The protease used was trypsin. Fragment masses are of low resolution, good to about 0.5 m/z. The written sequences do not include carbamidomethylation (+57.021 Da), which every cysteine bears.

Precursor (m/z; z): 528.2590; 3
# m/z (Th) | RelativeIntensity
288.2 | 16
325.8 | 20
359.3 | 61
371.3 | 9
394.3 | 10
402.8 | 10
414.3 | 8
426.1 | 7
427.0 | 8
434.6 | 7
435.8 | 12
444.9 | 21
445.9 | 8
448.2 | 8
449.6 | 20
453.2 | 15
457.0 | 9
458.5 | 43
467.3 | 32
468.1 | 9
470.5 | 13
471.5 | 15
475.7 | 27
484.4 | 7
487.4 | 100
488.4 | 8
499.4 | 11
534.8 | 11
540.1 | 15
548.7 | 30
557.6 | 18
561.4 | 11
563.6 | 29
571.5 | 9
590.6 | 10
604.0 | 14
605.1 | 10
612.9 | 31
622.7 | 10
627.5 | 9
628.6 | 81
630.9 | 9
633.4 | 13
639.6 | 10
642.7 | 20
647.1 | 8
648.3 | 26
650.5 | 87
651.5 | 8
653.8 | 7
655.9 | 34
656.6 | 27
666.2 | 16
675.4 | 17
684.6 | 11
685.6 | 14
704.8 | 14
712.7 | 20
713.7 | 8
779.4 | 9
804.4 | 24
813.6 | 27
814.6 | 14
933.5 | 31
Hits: {"YHFLNEEYQALR": 0.99}
Elemental formula: C73H103N19O21
Calculated monoisotopic mass: 1581.7576 Da
Precursor error: -1.5 ppm
Bond coverage: 9 of 11
Order not shown by the fragments: Y1-F3
Marked peaks: 288.2: y(2); 359.3: y(3); 487.4: y(4); 650.5: y(5); 325.8: y(5)++; 779.4: y(6); 448.2: b(3); 561.4: b(4); 675.4: b(5); 804.4: b(6); 402.8: b(6)++; 933.5: b(7); 467.3: b(7)++; 548.7: b(8)++; 612.9: b(9)++; 648.3: b(10)++; 704.8: b(11)++; 458.5: b(7)-H2O++; 488.4: y(4) iso1; 651.5: y(5) iso1